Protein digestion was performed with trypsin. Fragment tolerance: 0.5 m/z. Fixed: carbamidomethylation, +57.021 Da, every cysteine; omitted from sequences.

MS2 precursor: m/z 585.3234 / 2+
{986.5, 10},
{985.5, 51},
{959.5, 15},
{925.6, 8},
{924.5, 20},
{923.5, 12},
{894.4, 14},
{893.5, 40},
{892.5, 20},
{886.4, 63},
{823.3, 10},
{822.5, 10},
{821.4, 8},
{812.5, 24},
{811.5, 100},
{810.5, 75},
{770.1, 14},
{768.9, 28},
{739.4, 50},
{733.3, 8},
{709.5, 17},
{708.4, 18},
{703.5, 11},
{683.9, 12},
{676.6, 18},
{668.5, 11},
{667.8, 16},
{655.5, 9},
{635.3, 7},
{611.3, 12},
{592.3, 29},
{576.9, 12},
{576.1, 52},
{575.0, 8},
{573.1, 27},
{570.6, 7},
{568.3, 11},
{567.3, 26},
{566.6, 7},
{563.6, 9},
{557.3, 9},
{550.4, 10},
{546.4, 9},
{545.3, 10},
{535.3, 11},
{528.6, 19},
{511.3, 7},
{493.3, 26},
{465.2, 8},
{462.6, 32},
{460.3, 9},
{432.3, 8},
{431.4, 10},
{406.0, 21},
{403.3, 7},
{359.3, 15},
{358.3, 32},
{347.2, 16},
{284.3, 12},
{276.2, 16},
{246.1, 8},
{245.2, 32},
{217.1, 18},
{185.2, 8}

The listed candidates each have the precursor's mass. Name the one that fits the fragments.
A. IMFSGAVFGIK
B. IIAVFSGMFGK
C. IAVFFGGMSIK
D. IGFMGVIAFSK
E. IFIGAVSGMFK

Candidate C: IAVFFGGMSIK. Counting the matched b and y ions gives 4 for A, 1 for B, 13 for C, 1 for D and 4 for E.

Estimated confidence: 0.99
Fragment assignments:
886.4  y8+
576.1  precursor-H2O++
985.5  y9+
739.4  y7+
592.3  y6+
493.3  y9++
892.5  b9-H2O+
347.2  y3+
284.3  b3+
535.3  y5+
823.3  b8+
431.4  b4+
986.5  y9+ isotope
460.3  y4-H2O+
185.2  b2+
403.3  a4+
635.3  b6+